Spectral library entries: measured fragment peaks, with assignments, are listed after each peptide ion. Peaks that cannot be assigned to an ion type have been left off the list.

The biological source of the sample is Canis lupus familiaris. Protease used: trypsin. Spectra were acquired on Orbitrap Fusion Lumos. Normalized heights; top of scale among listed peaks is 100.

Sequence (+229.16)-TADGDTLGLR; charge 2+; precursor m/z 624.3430
112.0870	4	imm(R-NH3)
143.1176	7	int LG-CO
158.0921	17	y1-NH3
171.1128	7	int LG
175.1185	52	y1
230.1698	50	cleaved tag
271.1765	8	y2-NH3
303.2228	13	a1
328.1983	16	y3-NH3
331.2178	15	b1
345.2240	5	y3
374.2609	4	a2
402.2547	10	b2
441.2831	5	y4-NH3
458.3083	7	y4
517.2823	47	b3
559.3562	100	y5
574.3048	7	b4
615.3383	26	precursor-H2O^2
689.3310	78	b5
731.4055	70	y7
762.3818	5	a6
772.3678	19	b6-H2O
790.3781	50	b6
846.4327	12	y8
875.4693	9	a7
885.4514	7	b7-H2O
903.4638	17	b7
917.4682	27	y9
960.4836	44	b8
1045.5667	4	a9
1073.5646	7	b9
Reliability: very high, 99%

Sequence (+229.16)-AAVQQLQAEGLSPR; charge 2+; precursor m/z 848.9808
175.1187	16	y1
230.1701	100	cleaved tag
255.1450	37	y2-NH3
257.1241	9	int QQ
272.1718	21	y2
273.2123	31	a1
301.2075	59	b1
329.1456	9	int QAE
342.1771	12	y3-NH3
344.2501	22	a2
359.2033	12	y3
372.2447	73	b2
443.3194	17	a3
471.3134	67	b3
529.3102	55	y5
571.3749	8	a4
599.3738	54	b4
658.3532	13	y6
727.4318	75	b5
729.3903	14	y7
839.9793	14	precursor-H2O^2
840.5160	25	b6
857.4485	22	y8
968.5713	28	b7
970.5331	28	y9
1039.6100	17	b8
1081.5605	9	y10-NH3
1098.5935	32	y10
1168.6539	18	b9
1208.6383	14	b10-NH3
1209.6189	12	y11-NH3
1225.6790	20	b10
1226.6509	36	y11
1325.7166	31	y12
1396.7617	48	y13
Reliability: very high, 99%

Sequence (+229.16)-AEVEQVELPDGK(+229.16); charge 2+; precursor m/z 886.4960
230.1698	57	cleaved tag
273.2119	17	a1
301.2071	24	b1
376.2747	10	y1
402.2543	10	a2
430.2498	46	b2
433.2971	100	y2
501.3231	15	a3
529.3190	27	b3
630.3649	9	a4
645.3777	77	y4
658.3613	31	b4
758.4580	25	y5
786.4200	46	b5
1014.5309	61	b7
1114.6263	9	y8
1127.6155	41	b8
1243.6782	9	y9
1339.7035	19	b10
Reliability: very high, 99%

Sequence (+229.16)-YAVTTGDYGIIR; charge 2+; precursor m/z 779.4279
136.0754	10	imm(Y)
158.0920	4	y1-NH3
175.1187	32	y1
221.0919	3	int YG
230.1700	56	cleaved tag
271.1763	11	y2-NH3
274.1033	4	int TGD
288.2028	4	y2
334.1766	5	int YGI
336.1196	2	int GDY
365.2384	20	a1
375.1508	3	int TTGD
393.2335	36	b1
436.2756	7	a2
458.3077	4	y4
464.2708	42	b2
535.3439	7	a3
563.3389	31	b3
604.3452	4	y5-NH3
621.3726	100	y5
646.3785	2	b4-H2O
664.3867	13	b4
718.3893	2	y6-H2O
736.4012	3	y6
747.4227	2	b5-H2O
765.4330	5	b5
770.4236	3	precursor-H2O^2
793.4227	6	y7
822.4562	4	b6
894.4703	11	y8
937.4833	49	b7
995.5161	19	y9
1072.5544	2	a8
1094.5830	14	y10
1100.5471	6	b8
1157.5693	30	b9
1165.6227	29	y11
1242.6606	4	a10
1270.6481	8	b10
1383.7274	2	b11
Reliability: very high, 99%

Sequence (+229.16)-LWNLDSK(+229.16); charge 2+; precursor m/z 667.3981
230.1699	100	cleaved tag
315.2593	28	a1
343.2541	37	b1
376.2757	29	y1
463.3077	46	y2
501.3397	5	a2
529.3328	10	b2
578.3362	14	y3
615.3818	7	a3
643.3774	18	b3
658.8870	11	precursor-NH3^2
691.4193	13	y4
756.4588	5	b4
805.4631	16	y5
871.4885	34	b5
958.5213	11	b6
974.5181	5	y6-NH3
991.5423	35	y6
Reliability: very high, 99%